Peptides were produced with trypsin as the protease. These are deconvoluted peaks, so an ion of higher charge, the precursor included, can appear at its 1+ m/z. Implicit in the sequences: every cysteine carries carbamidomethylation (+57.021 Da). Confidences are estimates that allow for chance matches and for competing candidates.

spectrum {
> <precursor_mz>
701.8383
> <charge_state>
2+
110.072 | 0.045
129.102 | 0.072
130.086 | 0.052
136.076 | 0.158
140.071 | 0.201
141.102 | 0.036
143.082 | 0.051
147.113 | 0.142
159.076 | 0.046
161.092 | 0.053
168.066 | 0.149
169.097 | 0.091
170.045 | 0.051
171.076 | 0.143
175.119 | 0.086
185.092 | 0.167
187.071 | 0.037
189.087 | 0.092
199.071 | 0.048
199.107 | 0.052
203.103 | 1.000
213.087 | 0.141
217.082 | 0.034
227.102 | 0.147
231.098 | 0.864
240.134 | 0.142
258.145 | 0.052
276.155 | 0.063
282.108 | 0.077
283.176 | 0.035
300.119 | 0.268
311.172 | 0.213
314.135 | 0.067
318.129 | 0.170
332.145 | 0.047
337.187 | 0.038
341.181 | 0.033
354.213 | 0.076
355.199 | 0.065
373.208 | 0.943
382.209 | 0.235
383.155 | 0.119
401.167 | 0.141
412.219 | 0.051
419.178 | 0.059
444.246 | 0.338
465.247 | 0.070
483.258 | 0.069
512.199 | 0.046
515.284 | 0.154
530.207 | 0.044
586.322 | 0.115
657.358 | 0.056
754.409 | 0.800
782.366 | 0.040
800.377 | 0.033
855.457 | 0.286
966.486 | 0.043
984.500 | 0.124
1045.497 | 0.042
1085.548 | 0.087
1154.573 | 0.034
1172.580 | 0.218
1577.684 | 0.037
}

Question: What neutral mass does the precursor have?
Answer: It comes to 1401.662 Da, via (m/z − 1.00728) × 2.

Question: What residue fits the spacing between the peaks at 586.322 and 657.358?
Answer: The residue matching the gap of 71.036 is alanine (A), residue mass 71.037.

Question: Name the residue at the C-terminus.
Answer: K, that is, lysine.

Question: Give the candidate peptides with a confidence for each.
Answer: TESTETPAAAAPEK
Confidence in the match: confident

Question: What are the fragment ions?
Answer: {"y1-H2O": 129.102, "y1-NH3": 130.086, "int PA-CO": 141.102, "int AA": 143.082, "y1": 147.113, "int ST-CO": 161.092, "int PA": 169.097, "int ST-H2O": 171.076, "int ST": 189.087, "int ES-H2O": 199.071, "int TP": 199.107, "a2": 203.103, "b2-H2O": 213.087, "int ES": 217.082, "int PE": 227.102, "b2": 231.098, "int PAA": 240.134, "y2-H2O": 258.145, "y2": 276.155, "b3-H2O": 300.119, "int PAAA": 311.172, "int TET-H2O": 314.135, "b3": 318.129, "int TET": 332.145, "int TPAA": 341.181, "y3-H2O": 355.199, "y3": 373.208, "int PAAAA": 382.209, "b4-H2O": 401.167, "b4": 419.178, "y4": 444.246, "y5": 515.284, "b5-H2O": 530.207, "y6": 586.322, "y7": 657.358, "y8": 754.409, "y9": 855.457, "y10-H2O": 966.486, "y10": 984.500, "y11": 1085.548, "y12-H2O": 1154.573, "y12": 1172.580}